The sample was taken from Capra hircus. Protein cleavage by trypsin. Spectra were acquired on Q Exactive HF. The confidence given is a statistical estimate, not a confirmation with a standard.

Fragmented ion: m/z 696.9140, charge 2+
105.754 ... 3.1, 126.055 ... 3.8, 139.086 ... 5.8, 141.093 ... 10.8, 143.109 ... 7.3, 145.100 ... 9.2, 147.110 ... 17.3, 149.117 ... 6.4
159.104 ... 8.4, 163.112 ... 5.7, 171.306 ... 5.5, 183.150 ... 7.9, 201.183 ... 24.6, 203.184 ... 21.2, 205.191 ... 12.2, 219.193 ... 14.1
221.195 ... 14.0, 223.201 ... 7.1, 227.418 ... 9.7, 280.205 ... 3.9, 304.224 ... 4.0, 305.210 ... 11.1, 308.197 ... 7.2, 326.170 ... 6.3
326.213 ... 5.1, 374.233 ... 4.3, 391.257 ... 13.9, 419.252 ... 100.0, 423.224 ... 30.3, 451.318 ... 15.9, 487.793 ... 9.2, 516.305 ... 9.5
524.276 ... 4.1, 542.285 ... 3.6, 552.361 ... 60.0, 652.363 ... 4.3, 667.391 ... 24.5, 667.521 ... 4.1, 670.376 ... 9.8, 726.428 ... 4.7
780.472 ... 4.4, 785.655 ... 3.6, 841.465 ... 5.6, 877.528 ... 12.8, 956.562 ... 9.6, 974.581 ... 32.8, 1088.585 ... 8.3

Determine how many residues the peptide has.
The peptide is 7 residues long.

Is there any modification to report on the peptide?
Yep: an iTRAQ 8-plex tag on the N-terminus, deamidation on N5 and an iTRAQ 8-plex tag on K7.

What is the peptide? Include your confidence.
(+304.21)-NPPIN(+0.98)TK(+304.21)
Conf.: confident

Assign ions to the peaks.
451.32: y1
552.36: y2
667.39: y3
780.47: y4
877.53: y5
974.58: y6
487.79: y6^2
419.25: b1
516.31: b2
841.47: b5
956.56: y6-18
391.26: a1
308.20: internal PPI
326.17: internal PIN(+0.98)
423.22: internal PPIN(+0.98)
305.21: cleaved tag

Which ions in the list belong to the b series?
b1, b2 and b5.